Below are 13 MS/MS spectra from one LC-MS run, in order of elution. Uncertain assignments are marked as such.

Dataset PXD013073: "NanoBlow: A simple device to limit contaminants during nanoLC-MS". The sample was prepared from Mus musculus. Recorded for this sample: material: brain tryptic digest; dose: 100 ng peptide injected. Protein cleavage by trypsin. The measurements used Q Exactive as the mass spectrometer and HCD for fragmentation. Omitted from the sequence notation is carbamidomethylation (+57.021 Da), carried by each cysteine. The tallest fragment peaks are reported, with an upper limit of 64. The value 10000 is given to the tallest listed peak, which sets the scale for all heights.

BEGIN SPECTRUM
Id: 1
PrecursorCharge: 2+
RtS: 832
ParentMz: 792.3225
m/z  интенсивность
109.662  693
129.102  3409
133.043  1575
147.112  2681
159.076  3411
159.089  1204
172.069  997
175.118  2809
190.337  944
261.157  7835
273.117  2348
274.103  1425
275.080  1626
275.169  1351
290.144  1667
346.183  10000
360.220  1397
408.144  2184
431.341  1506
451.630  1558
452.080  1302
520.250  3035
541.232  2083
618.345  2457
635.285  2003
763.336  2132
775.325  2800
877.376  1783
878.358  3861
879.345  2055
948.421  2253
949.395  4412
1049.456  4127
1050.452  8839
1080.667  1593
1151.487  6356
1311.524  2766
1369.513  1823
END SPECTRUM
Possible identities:
1. TGNCTTADQN[+0.9840]CVNK | 95%
2. TGNCTTADQ[+0.9840]NCVNK | 5%
Peak annotations for the first candidate:
| m/z | ion |
|---|---|
| 129.102 | y1-H2O |
| 133.043 | imm. C(cam) |
| 147.112 | y1 |
| 159.076 | b2 |
| 172.069 | int(GN) |
| 261.157 | y2 |
| 273.117 | b3 |
| 275.080 | int(NC) |
| 360.220 | y3 |
| 520.250 | y4 |
| 635.285 | y5 |
| 763.336 | y6 |
| 878.358 | y7 |
| 949.395 | y8 |
| 1050.452 | y9 |
| 1151.487 | y10 |
| 1311.524 | y11 |

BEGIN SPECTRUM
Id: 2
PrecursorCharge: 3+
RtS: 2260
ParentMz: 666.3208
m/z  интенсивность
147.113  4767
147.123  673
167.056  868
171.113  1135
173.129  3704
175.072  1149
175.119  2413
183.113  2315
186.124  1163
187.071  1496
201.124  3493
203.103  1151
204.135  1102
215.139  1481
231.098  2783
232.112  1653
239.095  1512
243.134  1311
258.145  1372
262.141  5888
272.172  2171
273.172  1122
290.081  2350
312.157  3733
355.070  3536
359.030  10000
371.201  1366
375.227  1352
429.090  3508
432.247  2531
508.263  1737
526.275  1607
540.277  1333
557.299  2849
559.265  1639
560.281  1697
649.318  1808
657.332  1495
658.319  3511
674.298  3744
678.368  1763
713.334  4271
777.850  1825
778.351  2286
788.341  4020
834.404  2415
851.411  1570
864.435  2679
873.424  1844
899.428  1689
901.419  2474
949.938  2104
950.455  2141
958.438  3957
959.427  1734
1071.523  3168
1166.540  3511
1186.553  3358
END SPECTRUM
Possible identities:
1. VTELECVSSQAN[+0.9840]AVHSHK | 95%
Peak annotations:
| m/z | ion |
|---|---|
| 147.113 | y1 |
| 173.129 | a2 |
| 183.113 | b2-H2O |
| 201.124 | b2 |
| 312.157 | b3-H2O |
| 371.201 | y3 |
| 508.263 | y4 |
| 678.368 | y6 |
| 713.334 | y13++ |
| 777.850 | y14++ |
| 778.351 | y14++ iso1 |
| 834.404 | y15++ |
| 864.435 | y8 |
| 1166.540 | y11 |
| 1186.553 | b11-H2O |

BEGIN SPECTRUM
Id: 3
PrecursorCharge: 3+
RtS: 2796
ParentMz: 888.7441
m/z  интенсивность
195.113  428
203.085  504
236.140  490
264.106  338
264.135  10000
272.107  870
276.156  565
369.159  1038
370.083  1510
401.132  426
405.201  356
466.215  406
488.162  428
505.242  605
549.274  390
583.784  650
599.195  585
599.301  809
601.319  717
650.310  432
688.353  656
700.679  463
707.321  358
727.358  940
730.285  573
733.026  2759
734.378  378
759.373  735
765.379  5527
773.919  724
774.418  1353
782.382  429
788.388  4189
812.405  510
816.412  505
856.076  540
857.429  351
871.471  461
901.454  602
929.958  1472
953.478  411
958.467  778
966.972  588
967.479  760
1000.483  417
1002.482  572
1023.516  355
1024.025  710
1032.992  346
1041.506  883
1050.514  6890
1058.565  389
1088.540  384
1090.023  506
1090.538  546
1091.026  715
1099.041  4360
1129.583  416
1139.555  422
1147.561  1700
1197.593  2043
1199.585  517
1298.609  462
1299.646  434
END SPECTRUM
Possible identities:
1. VEPFVCAQCRTDFTPHWKQ[+0.9840]EK | 30%
Peak annotations:
| m/z | ion |
|---|---|
| 276.156 | y2 |
| 405.201 | y3 |
| 650.310 | y10-NH3++ |
| 953.478 | y7 |
| 966.972 | y15++ |
| 967.479 | y15++ iso1 |
| 1298.609 | y10-H2O |

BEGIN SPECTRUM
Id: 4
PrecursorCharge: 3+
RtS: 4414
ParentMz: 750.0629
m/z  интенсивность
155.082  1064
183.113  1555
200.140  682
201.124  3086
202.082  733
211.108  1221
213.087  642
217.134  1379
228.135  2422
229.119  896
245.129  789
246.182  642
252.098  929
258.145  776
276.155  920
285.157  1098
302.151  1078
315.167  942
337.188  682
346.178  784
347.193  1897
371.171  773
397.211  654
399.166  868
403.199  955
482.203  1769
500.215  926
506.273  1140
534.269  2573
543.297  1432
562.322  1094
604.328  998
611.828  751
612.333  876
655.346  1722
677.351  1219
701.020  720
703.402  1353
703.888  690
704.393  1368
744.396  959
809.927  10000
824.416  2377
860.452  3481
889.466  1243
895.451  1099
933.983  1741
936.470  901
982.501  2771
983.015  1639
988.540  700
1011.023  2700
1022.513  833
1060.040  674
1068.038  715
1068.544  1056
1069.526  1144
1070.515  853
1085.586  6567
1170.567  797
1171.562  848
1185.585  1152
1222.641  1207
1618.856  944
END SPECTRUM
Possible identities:
1. LDTYEALTQKPVQLNQ[+0.9840]MVR | 15%
2. LDTYEALTQKVPQLNQ[+0.9840]MVR | 10%
Peak annotations for the first candidate:
| m/z | ion |
|---|---|
| 201.124 | a2 |
| 211.108 | b2-H2O |
| 229.119 | b2 |
| 534.269 | y4 |
| 543.297 | y9++ |
| 744.396 | b13++ |
| 889.466 | y7 |
| 988.540 | y8 |
| 1068.038 | y18++ |
| 1068.544 | y9-NH3 |
| 1085.586 | y9 |

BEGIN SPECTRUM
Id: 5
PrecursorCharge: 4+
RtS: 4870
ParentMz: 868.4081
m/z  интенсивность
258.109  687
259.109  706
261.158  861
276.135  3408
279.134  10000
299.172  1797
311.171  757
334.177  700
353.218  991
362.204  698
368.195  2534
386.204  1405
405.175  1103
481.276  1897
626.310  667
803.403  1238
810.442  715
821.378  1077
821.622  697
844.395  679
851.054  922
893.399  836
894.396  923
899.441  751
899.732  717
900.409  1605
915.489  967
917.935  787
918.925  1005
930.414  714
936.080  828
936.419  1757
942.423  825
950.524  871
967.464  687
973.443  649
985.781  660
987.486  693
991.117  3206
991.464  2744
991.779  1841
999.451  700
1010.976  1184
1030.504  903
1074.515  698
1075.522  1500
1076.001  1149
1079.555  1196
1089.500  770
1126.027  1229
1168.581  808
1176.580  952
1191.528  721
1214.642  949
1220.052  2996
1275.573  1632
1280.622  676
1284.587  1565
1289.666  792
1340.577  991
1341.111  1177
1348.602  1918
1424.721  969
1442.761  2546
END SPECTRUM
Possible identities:
1. GLQSIFQEQGMTESVHTWQDHGYLATYTNK with an M+1 precursor | 60%
2. GLQSIFQ[+0.9840]EQGMTESVHTWQDHGYLATYTNK | 15%
3. GLQSIFQEQ[+0.9840]GMTESVHTWQDHGYLATYTNK | 15%
Peak annotations for the first candidate:
| m/z | ion |
|---|---|
| 261.158 | y2 |
| 299.172 | b3 |
| 334.177 | int(GYL) |
| 362.204 | y3 |
| 368.195 | b4-H2O |
| 386.204 | b4 |
| 405.175 | int(FQE) |
| 481.276 | b5-H2O |
| 626.310 | y5 |
| 810.442 | y7 |
| 917.935 | y15++ |
| 967.464 | y16++ |
| 991.117 | y25+++ |
| 1010.976 | y17++ |
| 1030.504 | y9 |
| 1075.522 | y18++ |
| 1126.027 | y19++ |
| 1191.528 | y20++ |
| 1220.052 | y21++ |
| 1275.573 | y22-NH3++ |
| 1348.602 | y23++ |

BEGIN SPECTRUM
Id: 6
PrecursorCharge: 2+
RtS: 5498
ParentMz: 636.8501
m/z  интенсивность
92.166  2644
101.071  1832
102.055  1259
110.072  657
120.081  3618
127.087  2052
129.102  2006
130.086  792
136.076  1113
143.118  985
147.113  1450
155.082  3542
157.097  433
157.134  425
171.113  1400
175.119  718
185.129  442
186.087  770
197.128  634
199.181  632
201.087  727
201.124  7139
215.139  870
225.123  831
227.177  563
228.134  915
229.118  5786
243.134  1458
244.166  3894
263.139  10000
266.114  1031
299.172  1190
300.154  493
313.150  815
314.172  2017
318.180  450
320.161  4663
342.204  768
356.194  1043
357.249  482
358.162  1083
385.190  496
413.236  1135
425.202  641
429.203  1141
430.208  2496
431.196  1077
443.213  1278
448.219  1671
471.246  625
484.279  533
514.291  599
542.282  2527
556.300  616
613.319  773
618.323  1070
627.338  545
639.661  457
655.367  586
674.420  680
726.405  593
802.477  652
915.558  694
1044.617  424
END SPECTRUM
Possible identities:
1. VEIEAIAVQGPF | 99%
Peak annotations:
| m/z | ion |
|---|---|
| 101.071 | imm. Q |
| 102.055 | imm. E |
| 120.081 | imm. F |
| 127.087 | int(GP-CO) |
| 143.118 | int(AV-CO) |
| 155.082 | int(GP) |
| 157.134 | int(AI-CO) |
| 171.113 | int(AV) |
| 185.129 | int(AI) |
| 186.087 | int(QG) |
| 201.087 | int(EA) |
| 201.124 | a2 |
| 215.139 | int(EI-CO) |
| 225.123 | int(EI-H2O) |
| 228.134 | int(VQ) |
| 229.118 | b2 |
| 243.134 | int(EI) |
| 263.139 | y2 |
| 299.172 | int(AVQ) |
| 314.172 | int(IEA) |
| 320.161 | y3 |
| 342.204 | b3 |
| 356.194 | int(AVQG) |
| 430.208 | y4-H2O |
| 431.196 | y4-NH3 |
| 443.213 | int(EIEA) |
| 448.219 | y4 |
| 471.246 | b4 |
| 514.291 | a5 |
| 542.282 | b5 |
| 618.323 | y6 |
| 655.367 | b6 |
| 726.405 | b7 |

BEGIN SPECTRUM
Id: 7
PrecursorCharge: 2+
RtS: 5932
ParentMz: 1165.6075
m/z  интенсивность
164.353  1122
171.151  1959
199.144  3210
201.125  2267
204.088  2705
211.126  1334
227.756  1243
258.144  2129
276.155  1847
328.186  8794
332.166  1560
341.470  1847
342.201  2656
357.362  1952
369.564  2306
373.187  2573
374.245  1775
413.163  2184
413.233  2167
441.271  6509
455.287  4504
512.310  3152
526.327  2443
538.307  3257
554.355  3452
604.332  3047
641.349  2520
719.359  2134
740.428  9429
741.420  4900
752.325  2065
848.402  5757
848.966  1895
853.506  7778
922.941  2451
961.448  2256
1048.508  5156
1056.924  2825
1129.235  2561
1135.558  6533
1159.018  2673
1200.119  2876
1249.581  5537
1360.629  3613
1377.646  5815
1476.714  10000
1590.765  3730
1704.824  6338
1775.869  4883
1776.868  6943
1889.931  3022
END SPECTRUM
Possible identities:
1. VVELLADIVQNSSLEDSQIEK with an M+1 precursor | 90%
Peak annotations:
| m/z | ion |
|---|---|
| 171.151 | a2 |
| 199.144 | b2 |
| 201.125 | int(SL) |
| 258.144 | y2-H2O |
| 276.155 | y2 |
| 328.186 | b3 |
| 342.201 | int(VEL) |
| 441.271 | b4 |
| 455.287 | int(VELL) |
| 554.355 | b5 |
| 604.332 | y5 |
| 719.359 | y6 |
| 740.428 | b7 |
| 848.402 | y7 |
| 853.506 | b8 |
| 1048.508 | y9 |
| 1135.558 | y10 |
| 1249.581 | y11 |
| 1360.629 | y12-NH3 |
| 1377.646 | y12 |
| 1476.714 | y13 |
| 1704.824 | y15 |
| 1775.869 | y16 |
| 1776.868 | y16 iso1 |

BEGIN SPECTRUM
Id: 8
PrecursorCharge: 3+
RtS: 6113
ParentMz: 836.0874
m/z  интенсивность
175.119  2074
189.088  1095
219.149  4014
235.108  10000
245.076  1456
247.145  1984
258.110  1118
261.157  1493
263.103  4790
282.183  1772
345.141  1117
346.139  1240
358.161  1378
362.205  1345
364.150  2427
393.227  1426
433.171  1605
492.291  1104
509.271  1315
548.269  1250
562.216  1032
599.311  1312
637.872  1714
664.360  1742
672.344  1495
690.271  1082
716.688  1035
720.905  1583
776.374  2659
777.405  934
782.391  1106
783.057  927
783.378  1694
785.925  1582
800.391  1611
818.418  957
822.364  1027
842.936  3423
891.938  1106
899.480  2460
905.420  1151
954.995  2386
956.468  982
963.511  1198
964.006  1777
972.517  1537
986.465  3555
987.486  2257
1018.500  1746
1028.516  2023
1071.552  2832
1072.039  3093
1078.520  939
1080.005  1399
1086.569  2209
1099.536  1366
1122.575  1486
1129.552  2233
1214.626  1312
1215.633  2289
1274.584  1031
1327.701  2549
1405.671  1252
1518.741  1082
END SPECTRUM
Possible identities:
1. DFTSEQIDEILQNHTEIVFAR with an M+1 precursor | 80%
2. DFTSEQ[+0.9840]IDEILQNHTEIVFAR | 10%
Peak annotations for the first candidate:
| m/z | ion |
|---|---|
| 175.119 | y1 |
| 189.088 | int(TS) |
| 219.149 | int(VF-CO) |
| 235.108 | a2 |
| 245.076 | int(DE) |
| 247.145 | int(VF) |
| 258.110 | int(EQ) |
| 263.103 | b2 |
| 345.141 | int(SEQ) |
| 346.139 | b3-H2O |
| 358.161 | int(IDE) |
| 364.150 | b3 |
| 393.227 | y3 |
| 433.171 | b4-H2O |
| 492.291 | y4 |
| 562.216 | b5-H2O |
| 599.311 | y10-NH3++ |
| 664.360 | y11++ |
| 690.271 | b6-H2O |
| 720.905 | y12++ |
| 842.936 | y14++ |
| 899.480 | y15++ |
| 954.995 | y16-NH3++ |
| 963.511 | y16++ |
| 964.006 | y16++ iso1 |
| 972.517 | y8 |
| 1071.552 | y18++ |
| 1086.569 | y9 |
| 1214.626 | y10 |
| 1215.633 | y10 iso1 |
| 1274.584 | b11-NH3 |
| 1327.701 | y11 |

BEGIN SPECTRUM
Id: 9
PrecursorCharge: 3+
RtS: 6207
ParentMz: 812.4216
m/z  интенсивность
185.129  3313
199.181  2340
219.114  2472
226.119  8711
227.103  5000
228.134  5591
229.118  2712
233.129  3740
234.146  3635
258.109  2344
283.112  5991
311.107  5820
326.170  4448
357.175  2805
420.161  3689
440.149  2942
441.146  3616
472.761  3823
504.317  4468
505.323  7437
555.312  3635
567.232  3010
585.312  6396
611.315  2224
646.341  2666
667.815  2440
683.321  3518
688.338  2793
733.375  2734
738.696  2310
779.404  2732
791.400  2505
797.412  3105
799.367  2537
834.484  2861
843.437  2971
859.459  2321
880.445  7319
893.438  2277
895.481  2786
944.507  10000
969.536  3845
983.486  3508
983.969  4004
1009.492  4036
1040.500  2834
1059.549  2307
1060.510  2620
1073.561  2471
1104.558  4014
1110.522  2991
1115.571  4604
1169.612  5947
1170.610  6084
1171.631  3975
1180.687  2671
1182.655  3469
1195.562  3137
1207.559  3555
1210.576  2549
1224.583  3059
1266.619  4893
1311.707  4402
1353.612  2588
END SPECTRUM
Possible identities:
1. VQEIWQEFLAPGAPSAINLDSK + a sodium ion in place of a proton (+21.982 Da) (site open) | 40%
Peak annotations:
| m/z | ion |
|---|---|
| 226.119 | int(APG) |
| 228.134 | b2 |
| 234.146 | y2 |
| 357.175 | b3 |
| 472.761 | y9++ |
| 585.312 | y12++ |
| 944.507 | y9 |
| 983.486 | y18++ |
| 1104.558 | y20++ |
| 1169.612 | y12 |
| 1170.610 | y12 iso1 |
| 1195.562 | b9 |
| 1266.619 | b10 |

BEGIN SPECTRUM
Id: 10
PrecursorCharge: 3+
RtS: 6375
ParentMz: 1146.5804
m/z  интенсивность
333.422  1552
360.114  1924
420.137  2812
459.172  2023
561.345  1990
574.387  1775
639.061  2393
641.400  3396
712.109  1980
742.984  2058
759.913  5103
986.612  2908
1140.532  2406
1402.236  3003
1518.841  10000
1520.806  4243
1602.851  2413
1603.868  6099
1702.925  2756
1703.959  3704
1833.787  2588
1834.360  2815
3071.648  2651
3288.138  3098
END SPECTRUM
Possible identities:
1. CAMGITAVEILNACDEAVPAAVDSLSHPAVNLK with an M+1 precursor | 60%
Peak annotations:
| m/z | ion |
|---|---|
| 420.137 | b4 |
| 641.400 | y6 |
| 759.913 | y15++ |
| 1402.236 | y27++ |
| 1518.841 | y15 |

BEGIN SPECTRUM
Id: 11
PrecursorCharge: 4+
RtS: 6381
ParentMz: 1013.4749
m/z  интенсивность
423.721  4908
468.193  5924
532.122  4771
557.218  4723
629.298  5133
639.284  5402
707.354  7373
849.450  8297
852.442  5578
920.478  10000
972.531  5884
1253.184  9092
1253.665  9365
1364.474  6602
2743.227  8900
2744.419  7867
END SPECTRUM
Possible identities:
1. EELMAAVRENNM[+15.9949]APYYEALCKSLDWQMDVDLLSK with an M+2 precursor | 30%
2. EELMAAVRENNMAPYYEALCKSLDW[+15.9949]QMDVDLLSK with an M+2 precursor | 10%
3. EELMAAVRENNM[+15.9949]APYYEALCKSLDWQ[+0.9840]MDVDLLSK with an M+1 precursor | 10%
4. SVTLPTHHETPEYQRGETLCSGFCLWREGDQMTK | 5%
Peak annotations for the first candidate:
| m/z | ion |
|---|---|
| 629.298 | b11++ |
| 920.478 | y8 |

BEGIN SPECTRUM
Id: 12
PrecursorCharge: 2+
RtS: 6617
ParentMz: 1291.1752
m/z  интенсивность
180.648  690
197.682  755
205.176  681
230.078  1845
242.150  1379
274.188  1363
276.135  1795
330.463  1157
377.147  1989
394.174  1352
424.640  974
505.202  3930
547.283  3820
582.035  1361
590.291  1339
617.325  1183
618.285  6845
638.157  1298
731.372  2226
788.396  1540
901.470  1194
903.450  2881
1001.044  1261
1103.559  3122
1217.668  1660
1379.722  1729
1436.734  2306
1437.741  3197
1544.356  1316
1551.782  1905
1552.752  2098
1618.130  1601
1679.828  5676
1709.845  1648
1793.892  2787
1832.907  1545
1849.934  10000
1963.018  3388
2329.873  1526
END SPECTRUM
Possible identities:
1. YSPQRVGLTHTMEHEDVIQIVK with an M+1 precursor | 25%
2. LVECGSLFKGICALRAMSNISVR | 25%
Peak annotations for the first candidate:
| m/z | ion |
|---|---|
| 731.372 | b6 |
| 788.396 | b7 |
| 1679.828 | y14 |
| 1832.907 | y16-NH3 |
| 1849.934 | y16 |

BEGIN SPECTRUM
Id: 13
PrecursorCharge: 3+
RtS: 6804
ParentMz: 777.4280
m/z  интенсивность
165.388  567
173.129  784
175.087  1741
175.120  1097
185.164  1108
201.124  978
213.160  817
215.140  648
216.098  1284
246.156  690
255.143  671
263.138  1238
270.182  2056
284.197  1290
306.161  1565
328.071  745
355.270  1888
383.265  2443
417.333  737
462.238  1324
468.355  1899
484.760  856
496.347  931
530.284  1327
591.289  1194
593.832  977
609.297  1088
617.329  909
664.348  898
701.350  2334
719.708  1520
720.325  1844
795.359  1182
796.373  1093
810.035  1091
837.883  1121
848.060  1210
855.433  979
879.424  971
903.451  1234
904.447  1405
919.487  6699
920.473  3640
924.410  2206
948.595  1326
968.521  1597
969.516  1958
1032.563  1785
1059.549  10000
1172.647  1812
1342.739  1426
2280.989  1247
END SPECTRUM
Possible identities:
1. SLWFKGGPGGGLIIIDSMPDIR with an M+1 precursor | 40%
Peak annotations:
| m/z | ion |
|---|---|
| 173.129 | a2 |
| 175.120 | y1 |
| 201.124 | b2 |
| 284.197 | int(GLI) |
| 530.284 | y9++ |
| 1059.549 | y9 |
| 1172.647 | y10 |
| 1342.739 | y12 |